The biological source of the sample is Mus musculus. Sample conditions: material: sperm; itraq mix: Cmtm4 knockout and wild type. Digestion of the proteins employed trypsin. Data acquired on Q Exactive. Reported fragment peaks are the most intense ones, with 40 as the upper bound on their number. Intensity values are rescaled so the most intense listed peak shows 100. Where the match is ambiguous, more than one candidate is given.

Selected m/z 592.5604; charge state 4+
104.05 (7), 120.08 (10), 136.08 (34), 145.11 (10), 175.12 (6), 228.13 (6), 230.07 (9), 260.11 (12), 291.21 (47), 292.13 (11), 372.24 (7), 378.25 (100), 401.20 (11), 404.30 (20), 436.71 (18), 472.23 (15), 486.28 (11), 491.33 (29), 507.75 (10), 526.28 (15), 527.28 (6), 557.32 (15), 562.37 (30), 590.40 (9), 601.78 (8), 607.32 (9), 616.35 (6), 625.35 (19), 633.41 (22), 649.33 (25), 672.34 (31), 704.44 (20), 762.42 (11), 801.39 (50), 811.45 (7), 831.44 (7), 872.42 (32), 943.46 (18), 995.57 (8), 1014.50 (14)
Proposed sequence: [iTRAQ4plex]-NINADEAAAMGAVYQAAALSK[iTRAQ4plex] (confidence 99%)
Elemental formula: C96[13C]6H167N27[15N]2O33S | Monoisotopic mass: 2366.2144 Da | Error: -0.8 ppm | Share of listed intensity explained: 70% | Bond coverage: 15 of 20 | From protein: Hypoxia up-regulated protein 1 (Hyou1, Q9JKR6) | Residues: 408-428 | Measured neutral mass: 2366.212 Da
Assigned peaks:
y1	291.21
y2	378.25
y3	491.33
y4	562.37
y5	633.41
y6	704.44
y8	995.57
b2	372.24
b3	486.28
b4	557.32
b5	672.34
b6	801.39
b7	872.42
b8	943.46
b9	1014.50
int. IN	228.13
int. AMG	260.11
int. YQ	292.13
imm M	104.05
imm Y	136.08
cleaved tag	145.11